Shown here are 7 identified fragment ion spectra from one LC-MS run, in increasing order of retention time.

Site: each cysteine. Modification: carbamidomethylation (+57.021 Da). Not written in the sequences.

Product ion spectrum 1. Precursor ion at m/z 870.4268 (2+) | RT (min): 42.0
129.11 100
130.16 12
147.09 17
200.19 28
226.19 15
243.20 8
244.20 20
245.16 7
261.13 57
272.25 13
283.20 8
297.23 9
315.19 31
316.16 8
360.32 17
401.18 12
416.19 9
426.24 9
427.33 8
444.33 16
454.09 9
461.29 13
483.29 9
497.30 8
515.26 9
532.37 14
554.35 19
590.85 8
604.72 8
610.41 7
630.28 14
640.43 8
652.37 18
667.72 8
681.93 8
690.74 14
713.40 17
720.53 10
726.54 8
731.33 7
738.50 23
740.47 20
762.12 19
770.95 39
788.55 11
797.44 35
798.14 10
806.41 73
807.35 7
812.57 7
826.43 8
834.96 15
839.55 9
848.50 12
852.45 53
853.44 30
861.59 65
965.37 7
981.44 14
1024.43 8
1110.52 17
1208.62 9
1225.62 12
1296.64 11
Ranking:
- AKDEADEKDAIATVNK and a sodium ion in place of a proton (+21.982 Da), position not fixed by the fragments: 90%
Assigned peaks:
129.11 100 y1-H2O
130.16 12 ?
147.09 17 y1
200.19 28 b2
226.19 15 ?
243.20 8 y2-H2O
244.20 20 y2-NH3
245.16 7 ?
261.13 57 y2
272.25 13 ?
283.20 8 ?
297.23 9 b3-H2O
315.19 31 b3
316.16 8 ?
360.32 17 y3
401.18 12 ?
416.19 9 a4
426.24 9 b4-H2O
427.33 8 ?
444.33 16 ?
454.09 9 ?
461.29 13 y4
483.29 9 ?
497.30 8 b5-H2O
515.26 9 b5
532.37 14 y5
554.35 19 ?
590.85 8 ?
604.72 8 ?
610.41 7 ?
630.28 14 b6
640.43 8 ?
652.37 18 ?
667.72 8 ?
681.93 8 ?
690.74 14 ?
713.40 17 y13²⁺
720.53 10 ?
726.54 8 ?
731.33 7 a7
738.50 23 ?
740.47 20 b14²⁺
762.12 19 ?
770.95 39 y14²⁺
788.55 11 ?
797.44 35 b15²⁺
798.14 10 ?
806.41 73 ?
807.35 7 ?
812.57 7 ?
826.43 8 ?
834.96 15 y15²⁺
839.55 9 ?
848.50 12 ?
852.45 53 ?
853.44 30 y8
861.59 65 parent-H2O²⁺
965.37 7 ?
981.44 14 y9
1024.43 8 b9
1110.52 17 y10
1208.62 9 b11 or y11-NH3
1225.62 12 y11
1296.64 11 y12

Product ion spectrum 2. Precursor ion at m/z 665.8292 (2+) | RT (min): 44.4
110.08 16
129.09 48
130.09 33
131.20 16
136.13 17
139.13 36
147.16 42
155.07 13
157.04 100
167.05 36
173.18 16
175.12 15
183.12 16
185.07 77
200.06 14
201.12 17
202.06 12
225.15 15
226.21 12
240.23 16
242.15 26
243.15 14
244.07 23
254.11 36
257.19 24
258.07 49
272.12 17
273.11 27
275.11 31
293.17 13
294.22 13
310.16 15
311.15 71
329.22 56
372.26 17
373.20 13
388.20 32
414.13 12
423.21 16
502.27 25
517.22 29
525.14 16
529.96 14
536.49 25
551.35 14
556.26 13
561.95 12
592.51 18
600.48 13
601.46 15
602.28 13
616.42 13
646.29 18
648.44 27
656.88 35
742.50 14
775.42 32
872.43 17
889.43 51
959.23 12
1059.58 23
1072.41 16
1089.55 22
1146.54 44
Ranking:
- [Delta:H(2)C(2)]-ASSGLNEEEIQK: 90%
Assigned peaks:
110.08 16 ?
129.09 48 y1-H2O
130.09 33 ?
131.20 16 ?
136.13 17 ?
139.13 36 ?
147.16 42 y1
155.07 13 ?
157.04 100 a2
167.05 36 b2-H2O
173.18 16 ?
175.12 15 ?
183.12 16 ?
185.07 77 b2
200.06 14 ?
201.12 17 ?
202.06 12 ?
225.15 15 ?
226.21 12 ?
240.23 16 ?
242.15 26 ?
243.15 14 ?
244.07 23 a3
254.11 36 b3-H2O
257.19 24 y2-H2O
258.07 49 ?
272.12 17 b3
273.11 27 ?
275.11 31 y2
293.17 13 ?
294.22 13 ?
310.16 15 ?
311.15 71 b4-H2O
329.22 56 b4
372.26 17 ?
373.20 13 ?
388.20 32 y3
414.13 12 a5
423.21 16 ?
502.27 25 ?
517.22 29 y4
525.14 16 ?
529.96 14 ?
536.49 25 ?
551.35 14 ?
556.26 13 b6
561.95 12 ?
592.51 18 ?
600.48 13 ?
601.46 15 ?
602.28 13 ?
616.42 13 ?
646.29 18 y5
648.44 27 ?
656.88 35 parent-H2O²⁺
742.50 14 ?
775.42 32 y6
872.43 17 ?
889.43 51 y7
959.23 12 ?
1059.58 23 y9
1072.41 16 ?
1089.55 22 ?
1146.54 44 y10

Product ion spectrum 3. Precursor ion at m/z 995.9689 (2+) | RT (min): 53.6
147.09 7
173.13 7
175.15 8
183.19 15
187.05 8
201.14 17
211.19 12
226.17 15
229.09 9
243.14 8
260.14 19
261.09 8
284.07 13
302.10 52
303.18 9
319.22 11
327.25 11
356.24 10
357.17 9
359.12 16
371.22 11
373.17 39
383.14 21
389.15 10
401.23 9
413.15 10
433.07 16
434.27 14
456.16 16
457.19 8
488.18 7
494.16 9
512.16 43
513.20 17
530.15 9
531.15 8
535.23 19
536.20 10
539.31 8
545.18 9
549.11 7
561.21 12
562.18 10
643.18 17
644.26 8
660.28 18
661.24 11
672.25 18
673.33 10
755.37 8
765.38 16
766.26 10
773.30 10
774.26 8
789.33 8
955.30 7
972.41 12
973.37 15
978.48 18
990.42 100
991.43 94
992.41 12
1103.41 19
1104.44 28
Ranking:
- EVN[Deamidated]GEMQVIPQTETDTAK: 98%
Assigned peaks:
147.09 7 y1
173.13 7 ?
175.15 8 ?
183.19 15 ?
187.05 8 ?
201.14 17 a2 or y2-NH3
211.19 12 ?
226.17 15 ?
229.09 9 b2
243.14 8 ?
260.14 19 ?
261.09 8 ?
284.07 13 ?
302.10 52 y3-NH3
303.18 9 ?
319.22 11 y3
327.25 11 ?
356.24 10 ?
357.17 9 ?
359.12 16 ?
371.22 11 ?
373.17 39 a4
383.14 21 b4-H2O
389.15 10 ?
401.23 9 b4
413.15 10 ?
433.07 16 ?
434.27 14 ?
456.16 16 ?
457.19 8 ?
488.18 7 ?
494.16 9 ?
512.16 43 b5-H2O
513.20 17 ?
530.15 9 b5
531.15 8 ?
535.23 19 y5
536.20 10 ?
539.31 8 ?
545.18 9 ?
549.11 7 ?
561.21 12 ?
562.18 10 ?
643.18 17 b6-H2O
644.26 8 ?
660.28 18 ?
661.24 11 b6
672.25 18 ?
673.33 10 ?
755.37 8 ?
765.38 16 y7
766.26 10 y7 isotope
773.30 10 ?
774.26 8 ?
789.33 8 b7
955.30 7 ?
972.41 12 y9-H2O
973.37 15 ?
978.48 18 ?
990.42 100 y9
991.43 94 ?
992.41 12 ?
1103.41 19 y10
1104.44 28 ?

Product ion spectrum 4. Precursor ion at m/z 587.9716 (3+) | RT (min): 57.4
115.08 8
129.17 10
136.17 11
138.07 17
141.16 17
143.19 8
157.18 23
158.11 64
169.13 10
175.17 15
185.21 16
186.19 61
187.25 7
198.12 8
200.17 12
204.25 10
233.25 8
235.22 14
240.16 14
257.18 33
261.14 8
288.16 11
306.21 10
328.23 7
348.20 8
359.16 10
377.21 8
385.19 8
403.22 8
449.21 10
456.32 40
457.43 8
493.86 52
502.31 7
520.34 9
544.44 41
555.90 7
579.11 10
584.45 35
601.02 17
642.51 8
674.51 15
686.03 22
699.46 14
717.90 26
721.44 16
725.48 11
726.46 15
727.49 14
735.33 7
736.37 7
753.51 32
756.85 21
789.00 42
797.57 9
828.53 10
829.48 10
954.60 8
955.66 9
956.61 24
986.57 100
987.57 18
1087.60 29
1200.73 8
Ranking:
- NAAASM[Oxidation]ITPW[Trp->Kynurenin]DKPAIR: 90%
Assigned peaks:
115.08 8 ?
129.17 10 ?
136.17 11 ?
138.07 17 ?
141.16 17 ?
143.19 8 ?
157.18 23 y1-H2O
158.11 64 a2
169.13 10 b2-NH3
175.17 15 y1
185.21 16 ?
186.19 61 b2
187.25 7 ?
198.12 8 ?
200.17 12 ?
204.25 10 ?
233.25 8 ?
235.22 14 ?
240.16 14 b3-NH3
257.18 33 b3
261.14 8 ?
288.16 11 y2
306.21 10 ?
328.23 7 b4
348.20 8 ?
359.16 10 y3
377.21 8 ?
385.19 8 ?
403.22 8 ?
449.21 10 ?
456.32 40 y4
457.43 8 y4 isotope
493.86 52 y8²⁺
502.31 7 ?
520.34 9 ?
544.44 41 y9²⁺
555.90 7 ?
579.11 10 ?
584.45 35 y5
601.02 17 y10²⁺
642.51 8 ?
674.51 15 y11²⁺
686.03 22 ?
699.46 14 y6
717.90 26 y12²⁺
721.44 16 ?
725.48 11 ?
726.46 15 ?
727.49 14 ?
735.33 7 ?
736.37 7 ?
753.51 32 y13²⁺
756.85 21 ?
789.00 42 y14²⁺
797.57 9 ?
828.53 10 ?
829.48 10 ?
954.60 8 ?
955.66 9 ?
956.61 24 ?
986.57 100 y8
987.57 18 y8 isotope
1087.60 29 y9
1200.73 8 y10

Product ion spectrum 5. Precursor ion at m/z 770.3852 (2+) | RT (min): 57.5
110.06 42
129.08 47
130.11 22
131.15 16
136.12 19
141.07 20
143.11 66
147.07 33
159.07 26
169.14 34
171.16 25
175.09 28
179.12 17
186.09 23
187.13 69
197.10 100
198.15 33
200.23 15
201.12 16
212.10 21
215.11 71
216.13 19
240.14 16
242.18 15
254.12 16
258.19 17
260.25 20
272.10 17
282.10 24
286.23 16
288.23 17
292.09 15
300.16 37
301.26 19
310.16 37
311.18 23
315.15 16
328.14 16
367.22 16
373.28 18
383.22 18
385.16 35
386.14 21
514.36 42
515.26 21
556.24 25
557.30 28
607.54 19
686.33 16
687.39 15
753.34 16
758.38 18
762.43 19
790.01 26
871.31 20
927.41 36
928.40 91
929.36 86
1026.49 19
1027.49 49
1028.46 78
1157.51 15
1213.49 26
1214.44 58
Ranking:
- [Acetyl]-ATLGEVGNAEHMLR: 90%
Assigned peaks:
110.06 42 imm H
129.08 47 ?
130.11 22 ?
131.15 16 ?
136.12 19 ?
141.07 20 ?
143.11 66 ?
147.07 33 ?
159.07 26 ?
169.14 34 ?
171.16 25 ?
175.09 28 y1
179.12 17 ?
186.09 23 ?
187.13 69 a2
197.10 100 b2-H2O
198.15 33 ?
200.23 15 ?
201.12 16 ?
212.10 21 ?
215.11 71 b2
216.13 19 ?
240.14 16 ?
242.18 15 ?
254.12 16 ?
258.19 17 ?
260.25 20 ?
272.10 17 ?
282.10 24 ?
286.23 16 ?
288.23 17 y2
292.09 15 ?
300.16 37 a3
301.26 19 ?
310.16 37 b3-H2O
311.18 23 ?
315.15 16 ?
328.14 16 b3
367.22 16 b4-H2O
373.28 18 ?
383.22 18 ?
385.16 35 b4
386.14 21 ?
514.36 42 ?
515.26 21 ?
556.24 25 y4
557.30 28 ?
607.54 19 ?
686.33 16 ?
687.39 15 ?
753.34 16 ?
758.38 18 ?
762.43 19 ?
790.01 26 ?
871.31 20 ?
927.41 36 y8
928.40 91 ?
929.36 86 ?
1026.49 19 y9
1027.49 49 ?
1028.46 78 ?
1157.51 15 ?
1213.49 26 ?
1214.44 58 ?

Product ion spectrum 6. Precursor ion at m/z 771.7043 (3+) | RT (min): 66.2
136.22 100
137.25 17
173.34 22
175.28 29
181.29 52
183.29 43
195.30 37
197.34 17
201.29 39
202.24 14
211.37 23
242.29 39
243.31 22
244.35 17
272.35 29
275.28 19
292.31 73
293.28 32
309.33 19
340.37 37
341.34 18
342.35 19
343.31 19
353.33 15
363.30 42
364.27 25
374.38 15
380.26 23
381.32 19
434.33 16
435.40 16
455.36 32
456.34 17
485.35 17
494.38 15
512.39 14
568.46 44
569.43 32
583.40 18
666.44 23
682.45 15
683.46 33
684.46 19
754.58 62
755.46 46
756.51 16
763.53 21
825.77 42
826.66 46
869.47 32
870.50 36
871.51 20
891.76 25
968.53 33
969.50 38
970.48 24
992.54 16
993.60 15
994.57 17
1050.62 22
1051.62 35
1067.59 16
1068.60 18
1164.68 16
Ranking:
- YQAAVMPLEDGAVVDAN[Deamidated]GHAQR: 90%
- YQAAVMPLEDGAVVDANGHAQ[Deamidated]R: 10%
Assigned peaks (first sequence):
136.22 100 imm Y
137.25 17 ?
173.34 22 ?
175.28 29 y1
181.29 52 ?
183.29 43 ?
195.30 37 ?
197.34 17 ?
201.29 39 ?
202.24 14 ?
211.37 23 ?
242.29 39 ?
243.31 22 ?
244.35 17 ?
272.35 29 ?
275.28 19 b2-NH3
292.31 73 b2
293.28 32 ?
309.33 19 ?
340.37 37 ?
341.34 18 ?
342.35 19 y6²⁺
343.31 19 ?
353.33 15 ?
363.30 42 b3
364.27 25 ?
374.38 15 y3
380.26 23 ?
381.32 19 ?
434.33 16 b4
435.40 16 ?
455.36 32 ?
456.34 17 ?
485.35 17 ?
494.38 15 y4-NH3
512.39 14 ?
568.46 44 y5
569.43 32 ?
583.40 18 ?
666.44 23 y6-NH3
682.45 15 ?
683.46 33 y6
684.46 19 y6 isotope
754.58 62 y7
755.46 46 ?
756.51 16 ?
763.53 21 ?
825.77 42 y16²⁺
826.66 46 ?
869.47 32 y8
870.50 36 ?
871.51 20 ?
891.76 25 ?
968.53 33 y9
969.50 38 ?
970.48 24 ?
992.54 16 ?
993.60 15 ?
994.57 17 ?
1050.62 22 y10-NH3
1051.62 35 ?
1067.59 16 y10
1068.60 18 ?
1164.68 16 ?

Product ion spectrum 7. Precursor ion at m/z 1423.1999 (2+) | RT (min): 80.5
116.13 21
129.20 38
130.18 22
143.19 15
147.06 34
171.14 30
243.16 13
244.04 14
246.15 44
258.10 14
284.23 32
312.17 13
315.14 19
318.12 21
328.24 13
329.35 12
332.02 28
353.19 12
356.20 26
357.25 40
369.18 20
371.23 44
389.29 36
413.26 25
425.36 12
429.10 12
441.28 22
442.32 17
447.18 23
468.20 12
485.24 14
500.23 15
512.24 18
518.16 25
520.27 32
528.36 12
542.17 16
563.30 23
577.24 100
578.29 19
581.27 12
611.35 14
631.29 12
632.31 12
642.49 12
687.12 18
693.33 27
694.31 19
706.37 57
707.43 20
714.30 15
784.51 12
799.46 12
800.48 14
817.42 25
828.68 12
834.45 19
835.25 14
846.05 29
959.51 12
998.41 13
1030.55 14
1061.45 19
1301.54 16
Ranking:
- AVIESENSAERDQLLENLQEGME[Methyl]VK: 85%
- anything else: 15%
Assigned peaks:
116.13 21 ?
129.20 38 y1-H2O
130.18 22 ?
143.19 15 a2
147.06 34 y1
171.14 30 b2
243.16 13 ?
244.04 14 ?
246.15 44 y2
258.10 14 ?
284.23 32 b3
312.17 13 ?
315.14 19 ?
318.12 21 ?
328.24 13 ?
329.35 12 ?
332.02 28 ?
353.19 12 ?
356.20 26 ?
357.25 40 ?
369.18 20 ?
371.23 44 y3-H2O
389.29 36 y3
413.26 25 b4
425.36 12 ?
429.10 12 ?
441.28 22 ?
442.32 17 ?
447.18 23 ?
468.20 12 ?
485.24 14 ?
500.23 15 b5
512.24 18 ?
518.16 25 ?
520.27 32 y4
528.36 12 ?
542.17 16 ?
563.30 23 ?
577.24 100 y5
578.29 19 y5 isotope
581.27 12 ?
611.35 14 b6-H2O
631.29 12 ?
632.31 12 ?
642.49 12 ?
687.12 18 ?
693.33 27 ?
694.31 19 ?
706.37 57 y6
707.43 20 y6 isotope
714.30 15 ?
784.51 12 ?
799.46 12 ?
800.48 14 ?
817.42 25 y7-NH3
828.68 12 ?
834.45 19 y7
835.25 14 ?
846.05 29 ?
959.51 12 ?
998.41 13 ?
1030.55 14 b10
1061.45 19 y9
1301.54 16 b12

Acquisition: Biological source: Salmonella phage SPN3US. Recorded for this sample: material: cells; medium: M9CA medium with glucose. Protease for the digest: trypsin. Data acquired on Orbitrap Fusion Lumos. Fragment tolerance: 0.5 m/z.